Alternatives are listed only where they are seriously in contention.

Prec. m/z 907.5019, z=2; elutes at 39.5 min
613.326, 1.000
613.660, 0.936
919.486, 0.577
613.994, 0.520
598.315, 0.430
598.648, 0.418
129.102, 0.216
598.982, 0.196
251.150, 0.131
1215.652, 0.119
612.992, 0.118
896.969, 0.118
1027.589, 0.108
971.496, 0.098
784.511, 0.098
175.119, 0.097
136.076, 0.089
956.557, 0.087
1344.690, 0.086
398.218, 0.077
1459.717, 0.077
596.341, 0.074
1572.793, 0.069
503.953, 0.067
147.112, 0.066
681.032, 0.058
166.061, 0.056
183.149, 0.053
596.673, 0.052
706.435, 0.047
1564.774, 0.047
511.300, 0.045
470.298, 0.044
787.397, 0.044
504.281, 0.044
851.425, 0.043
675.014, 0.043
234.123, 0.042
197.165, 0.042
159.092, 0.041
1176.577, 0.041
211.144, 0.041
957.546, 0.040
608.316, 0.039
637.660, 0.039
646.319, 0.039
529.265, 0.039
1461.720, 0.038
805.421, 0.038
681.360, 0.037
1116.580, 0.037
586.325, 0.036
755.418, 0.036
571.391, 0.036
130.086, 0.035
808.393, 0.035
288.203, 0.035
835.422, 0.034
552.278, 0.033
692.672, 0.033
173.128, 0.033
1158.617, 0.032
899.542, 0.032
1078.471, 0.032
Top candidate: KLLDEGMAGDNVGLLLR (90%)
Precursor error: +6.9 ppm
Bond coverage: 12 of 16
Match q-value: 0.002
Order not fixed by the main ion series: K1-L2, N11-V12, G13-L15
Labelled peaks: y12 = 1215.65 | y10 = 1027.59 | y7 = 784.51 | y1 = 175.12 | y9 = 956.56 | y13 = 1344.69 | y14 = 1459.72 | y15 = 1572.79 | b4 = 470.30 | b7 = 787.40 | y5 = 571.39 | y2 = 288.20 | y11 = 1158.62 | y8 = 899.54

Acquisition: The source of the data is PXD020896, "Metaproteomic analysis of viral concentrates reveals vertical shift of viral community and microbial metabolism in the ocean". Sample details: organism: marine metagenome; material: seawater viral concentrate; extract: exoproteins 10 kDa to 0.2 µm, TCA/acetone precipitated. Digestion was done with trypsin. Acquisition details: instrument Q Exactive, fragmentation HCD.